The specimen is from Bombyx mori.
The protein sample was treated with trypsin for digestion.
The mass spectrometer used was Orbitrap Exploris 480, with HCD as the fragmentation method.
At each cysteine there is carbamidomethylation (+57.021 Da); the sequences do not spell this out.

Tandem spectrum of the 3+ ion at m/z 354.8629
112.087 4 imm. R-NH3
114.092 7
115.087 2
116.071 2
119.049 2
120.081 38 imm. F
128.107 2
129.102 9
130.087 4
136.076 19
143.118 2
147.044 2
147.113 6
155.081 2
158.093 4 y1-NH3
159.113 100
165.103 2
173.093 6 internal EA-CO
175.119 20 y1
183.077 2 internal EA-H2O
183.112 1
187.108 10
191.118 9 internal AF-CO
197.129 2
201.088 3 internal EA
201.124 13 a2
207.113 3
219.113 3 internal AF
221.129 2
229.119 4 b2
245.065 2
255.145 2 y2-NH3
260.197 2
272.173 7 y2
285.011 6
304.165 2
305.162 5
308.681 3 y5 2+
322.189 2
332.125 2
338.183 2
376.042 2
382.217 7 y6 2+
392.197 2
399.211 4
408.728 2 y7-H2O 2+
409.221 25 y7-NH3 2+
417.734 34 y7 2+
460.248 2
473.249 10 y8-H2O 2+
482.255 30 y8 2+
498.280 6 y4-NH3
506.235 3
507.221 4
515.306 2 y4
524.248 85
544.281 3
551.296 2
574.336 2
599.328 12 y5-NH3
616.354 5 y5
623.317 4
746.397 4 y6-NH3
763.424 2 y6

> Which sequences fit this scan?
1. VEAFTSRPR (prob. 0.99)

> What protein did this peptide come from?
Phospholipid/glycerol acyltransferase domain-containing protein (A0A8R1WKN9), residues 307 to 315.